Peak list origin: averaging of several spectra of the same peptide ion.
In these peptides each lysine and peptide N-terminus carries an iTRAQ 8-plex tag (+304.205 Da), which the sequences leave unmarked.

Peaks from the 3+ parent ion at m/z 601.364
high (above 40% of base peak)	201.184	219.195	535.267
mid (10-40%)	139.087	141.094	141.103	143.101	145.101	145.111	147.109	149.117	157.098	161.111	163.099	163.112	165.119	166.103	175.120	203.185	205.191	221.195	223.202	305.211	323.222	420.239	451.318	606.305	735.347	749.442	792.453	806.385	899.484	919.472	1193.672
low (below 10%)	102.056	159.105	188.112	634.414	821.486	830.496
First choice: DDAEALKK
Probability: 99%
Mods: only the fixed ones
Calculated monoisotopic mass: 1801.0713 Da
Share of listed intensity explained: 25%
Residues the ladder does not order: none
Annotated peaks:
451.318,y1
634.414,y6(2+)
420.239,b1
535.267,b2
606.305,b3
735.347,b4
806.385,b5
919.472,b6
102.056,imm. E
305.211,intact tag

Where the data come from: Sample source (organism): Escherichia coli. These are HCD spectra.